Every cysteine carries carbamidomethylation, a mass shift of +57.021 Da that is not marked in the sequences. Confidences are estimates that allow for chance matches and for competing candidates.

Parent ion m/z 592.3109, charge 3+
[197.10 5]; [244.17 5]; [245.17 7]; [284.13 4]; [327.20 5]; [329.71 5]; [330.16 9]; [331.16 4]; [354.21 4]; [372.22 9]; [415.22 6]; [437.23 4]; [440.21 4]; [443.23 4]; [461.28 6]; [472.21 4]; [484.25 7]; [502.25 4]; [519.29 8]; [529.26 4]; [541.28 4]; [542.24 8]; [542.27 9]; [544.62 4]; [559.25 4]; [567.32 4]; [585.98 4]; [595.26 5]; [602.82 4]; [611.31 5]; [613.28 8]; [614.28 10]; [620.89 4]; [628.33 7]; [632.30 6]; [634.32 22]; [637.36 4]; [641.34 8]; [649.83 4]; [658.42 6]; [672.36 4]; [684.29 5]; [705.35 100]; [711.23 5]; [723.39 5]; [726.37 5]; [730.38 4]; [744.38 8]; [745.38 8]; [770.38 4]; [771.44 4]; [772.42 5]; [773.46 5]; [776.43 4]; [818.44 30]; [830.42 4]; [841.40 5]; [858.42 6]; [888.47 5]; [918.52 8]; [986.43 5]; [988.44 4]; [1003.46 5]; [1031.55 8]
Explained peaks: 244.17 -> y2, 327.20 -> internal-LNV, 330.16 -> b3, 354.21 -> y3-H2O, 372.22 -> y3, 415.22 -> internal-LATE, 502.25 -> b5, 519.29 -> y4, 613.28 -> b6-H2O, 628.33 -> y11-H2O++, 634.32 -> y5, 705.35 -> y6, 723.39 -> y13++, 726.37 -> b7-H2O, 744.38 -> b7, 818.44 -> y7, 841.40 -> b8-NH3, 858.42 -> b8, 1031.55 -> y9
Leading candidate: DTLATELNVLADFQPK (0.99)
Monoisotopic mass: 1773.9149 Da
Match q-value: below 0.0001
Measured neutral mass: 1773.911 Da
Order not shown by the fragments: D1-L3, A4-T5, E6-L7, P15-K16

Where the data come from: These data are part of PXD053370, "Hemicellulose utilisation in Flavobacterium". Species of origin: Flavobacterium sp. F52. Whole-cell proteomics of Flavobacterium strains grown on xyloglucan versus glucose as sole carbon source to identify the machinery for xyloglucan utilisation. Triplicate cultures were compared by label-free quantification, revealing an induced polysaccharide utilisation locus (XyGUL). Sample details: strain: DSM2064 (UW101); material: whole cells; medium: minimal A medium with xyloglucan. Digested with trypsin. Spectra were acquired on Orbitrap Fusion.